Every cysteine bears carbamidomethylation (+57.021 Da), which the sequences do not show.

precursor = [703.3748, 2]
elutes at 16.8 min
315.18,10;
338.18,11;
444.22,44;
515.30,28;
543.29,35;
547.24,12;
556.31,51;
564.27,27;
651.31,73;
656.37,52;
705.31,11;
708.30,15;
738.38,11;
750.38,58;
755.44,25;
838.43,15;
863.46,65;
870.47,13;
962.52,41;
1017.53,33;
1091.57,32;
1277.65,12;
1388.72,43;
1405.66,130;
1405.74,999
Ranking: {"KWEVLVSPEYR": 0.99}
Formula: C66H100N16O18; Calculated mass: 1404.7402 Da; Precursor error: -3.6 ppm; Intensity explained: 82%; Cleavages seen: 8 of 10; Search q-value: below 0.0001; Organism: Akkermansia muciniphila; Observed mass: 1404.735 Da
Explained peaks:
- 315.18: b2
- 338.18: y2
- 444.22: b3
- 515.30: a4
- 543.29: b4
- 564.27: y4
- 651.31: y5
- 656.37: b5
- 750.38: y6
- 755.44: b6
- 863.46: y7
- 962.52: y8
- 1091.57: y9
- 1277.65: y10
- 1405.74: parent

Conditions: The sample originates from Akkermansia muciniphila ATCC BAA-835. Conditions of this sample: strain: ATCC BAA-835; treatment: monoculture; medium: BHI base medium; material: cell pellet; time: 24 h. Digestion: trypsin. MS/MS acquired on timsTOF Pro.